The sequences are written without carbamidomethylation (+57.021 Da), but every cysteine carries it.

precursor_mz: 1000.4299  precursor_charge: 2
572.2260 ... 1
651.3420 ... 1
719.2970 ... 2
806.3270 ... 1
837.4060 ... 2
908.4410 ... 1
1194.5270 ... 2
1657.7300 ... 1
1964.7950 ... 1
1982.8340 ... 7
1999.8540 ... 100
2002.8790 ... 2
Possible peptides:
1. GDGNIDFSGDNADASFLER - 90%
Mods: none | Cleavages seen: 6 of 18 | Measured neutral mass: 1998.845 Da | Order not fixed by the main ion series: G1-D6, G9-N11, D13-A14, S15-R19
Peaks accounted for: 651.34 [y5] | 837.41 [y7 +DA] | 908.44 [y8 +A] | 1194.53 [y11 +GDN] | 572.23 [b6] | 719.30 [b7 +F] | 806.33 [b8 +S] | 1999.85 [prec]

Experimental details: The sample was taken from Periconia digitata. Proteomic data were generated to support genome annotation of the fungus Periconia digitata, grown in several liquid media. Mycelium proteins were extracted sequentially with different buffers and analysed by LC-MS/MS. Conditions of this sample: strain: Y3 (CNCM I-4278); material: mycelium. The protein sample was treated with trypsin for digestion. Instrument: timsTOF Pro.